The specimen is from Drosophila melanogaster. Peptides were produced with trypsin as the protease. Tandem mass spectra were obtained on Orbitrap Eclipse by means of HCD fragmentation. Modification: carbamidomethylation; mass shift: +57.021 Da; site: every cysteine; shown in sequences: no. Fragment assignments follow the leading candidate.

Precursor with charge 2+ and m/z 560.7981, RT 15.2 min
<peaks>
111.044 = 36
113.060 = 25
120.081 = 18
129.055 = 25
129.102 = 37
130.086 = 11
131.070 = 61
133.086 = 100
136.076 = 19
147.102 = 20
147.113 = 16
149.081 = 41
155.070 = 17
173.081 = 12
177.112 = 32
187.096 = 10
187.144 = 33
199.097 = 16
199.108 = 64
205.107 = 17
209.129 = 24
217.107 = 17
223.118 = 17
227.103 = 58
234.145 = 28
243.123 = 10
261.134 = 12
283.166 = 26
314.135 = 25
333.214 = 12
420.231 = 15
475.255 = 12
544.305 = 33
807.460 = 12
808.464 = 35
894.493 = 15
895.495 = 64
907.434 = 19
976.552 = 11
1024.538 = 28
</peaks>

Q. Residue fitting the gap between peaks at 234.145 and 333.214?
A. The step is 99.069; valine (V) has residue mass 99.068 and matches it.

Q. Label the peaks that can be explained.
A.
129.102: y1-H2O
130.086: y1-NH3
136.076: imm. Y
147.113: y1
199.108: a2
227.103: b2
234.145: y2
314.135: b3
333.214: y3
475.255: int(PTYL)
807.460: y7
894.493: y8

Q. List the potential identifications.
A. PESPTYLVSK
Confidence: 99%

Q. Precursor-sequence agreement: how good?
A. The calculated m/z is 560.7979, so the error is +0.4 ppm.

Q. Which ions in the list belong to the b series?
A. b2 and b3.

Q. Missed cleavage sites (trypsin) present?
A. No.

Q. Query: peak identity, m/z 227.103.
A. m/z 227.103: b2, the first 2 residues (PE), charge 1+.